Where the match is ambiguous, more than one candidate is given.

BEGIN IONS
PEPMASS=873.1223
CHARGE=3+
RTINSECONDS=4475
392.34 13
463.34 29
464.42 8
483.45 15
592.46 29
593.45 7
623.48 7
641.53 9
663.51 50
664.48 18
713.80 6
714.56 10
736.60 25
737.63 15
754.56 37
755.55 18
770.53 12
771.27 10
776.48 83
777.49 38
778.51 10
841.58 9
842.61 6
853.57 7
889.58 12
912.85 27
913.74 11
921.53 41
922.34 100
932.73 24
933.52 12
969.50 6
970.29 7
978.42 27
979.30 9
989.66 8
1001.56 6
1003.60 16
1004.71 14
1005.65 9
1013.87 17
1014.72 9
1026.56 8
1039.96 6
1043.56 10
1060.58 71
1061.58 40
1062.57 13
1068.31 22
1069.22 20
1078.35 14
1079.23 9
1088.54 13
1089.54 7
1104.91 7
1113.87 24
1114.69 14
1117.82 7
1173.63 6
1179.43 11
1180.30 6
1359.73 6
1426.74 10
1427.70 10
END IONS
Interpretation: AIAQVGTISANSDESIGNIIAEAMNK
Confidence: secure, 99%
Alternatives: none in contention
Formula: C109H185N31O41S
Precursor error: +14.7 ppm
Explained intensity: 73%
Observed mass: 2616.345 Da
Peak annotations: 392.34 y3, 463.34 y4, 464.42 y4 isotope, 483.45 b5, 592.46 y5, 593.45 y5 isotope, 623.48 b7-H2O, 641.53 b7, 663.51 y6, 664.48 y6 isotope, 736.60 b8-H2O, 737.63 b8-H2O isotope, 754.56 b8, 755.55 b8 isotope, 770.53 b16-H2O(2+), 776.48 y7, 777.49 y7 isotope, 841.58 b9, 842.61 b9 isotope, 853.57 y16(2+), 889.58 y8, 912.85 b19-H2O(2+) or b10, 921.53 b19(2+), 932.73 y18(2+), 978.42 b20(2+), 1003.60 y9, 1013.87 b21(2+), 1026.56 b11, 1039.96 y20(2+), 1043.56 y10-NH3, 1060.58 y10, 1061.58 y10 isotope, 1068.31 y21(2+), 1078.35 b22(2+), 1104.91 b23-H2O(2+), 1113.87 b23(2+) or b12, 1117.82 y22(2+), 1173.63 y11, 1179.43 b24(2+), 1426.74 b15-H2O, 1427.70 b15-H2O isotope

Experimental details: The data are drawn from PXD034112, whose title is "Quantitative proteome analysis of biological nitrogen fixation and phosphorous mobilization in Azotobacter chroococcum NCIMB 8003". Conditions of this sample: organism: Azotobacter chroococcum; strain: NCIMB 8003; material: cells. Protease for the digest: trypsin. Spectra were acquired by CID fragmentation; the instrument was Orbitrap Fusion. Low-resolution MS/MS; allow 0.5 m/z on fragment masses.